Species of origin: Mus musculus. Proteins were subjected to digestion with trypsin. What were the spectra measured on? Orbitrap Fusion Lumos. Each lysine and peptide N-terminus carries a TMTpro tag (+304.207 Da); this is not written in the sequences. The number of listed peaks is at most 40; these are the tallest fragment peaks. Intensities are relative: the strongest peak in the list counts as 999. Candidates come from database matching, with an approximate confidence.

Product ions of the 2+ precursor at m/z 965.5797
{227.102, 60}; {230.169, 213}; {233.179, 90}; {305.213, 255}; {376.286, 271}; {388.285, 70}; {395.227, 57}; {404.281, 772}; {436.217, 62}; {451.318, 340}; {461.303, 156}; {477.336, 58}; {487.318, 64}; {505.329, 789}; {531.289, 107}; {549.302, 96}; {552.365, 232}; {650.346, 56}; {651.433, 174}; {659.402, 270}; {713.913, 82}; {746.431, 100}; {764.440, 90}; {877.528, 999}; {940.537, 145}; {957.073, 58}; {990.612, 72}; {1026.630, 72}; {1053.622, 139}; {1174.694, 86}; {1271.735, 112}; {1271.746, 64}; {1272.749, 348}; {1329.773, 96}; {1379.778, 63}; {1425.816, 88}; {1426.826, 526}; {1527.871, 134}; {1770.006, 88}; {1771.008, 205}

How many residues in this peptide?
13 residues in total.

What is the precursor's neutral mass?
A neutral mass of 1929.145 Da follows from (m/z − 1.00728) × 2.

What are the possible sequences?
VTPGPPSIPEVTK (99%)

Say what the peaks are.
int PE at 227.102, cleaved tag at 305.213, a1 at 376.286, int PPSI at 395.227, b1 at 404.281, int PGPPS at 436.217, y1 at 451.318, a2 at 477.336, b2-H2O at 487.318, b2 at 505.329, int PGPPSI at 549.302, y2 at 552.365, y3 at 651.433, b4 at 659.402, y5 at 877.528, b7 at 940.537, y6 at 990.612, b8 at 1053.622, y8 at 1174.694, y9 at 1271.746, y11 at 1425.816

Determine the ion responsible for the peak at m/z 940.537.
The annotation at m/z 940.537 is b7, which stands for the first 7 residues (VTPGPPS), charge 1+.

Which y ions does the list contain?
y1, y2, y3, y5, y6, y8, y9 and y11.

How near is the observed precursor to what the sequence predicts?
Using the theoretical m/z of 965.5789, one obtains an error of +0.8 ppm.

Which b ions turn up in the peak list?
b1, b2, b4, b7 and b8.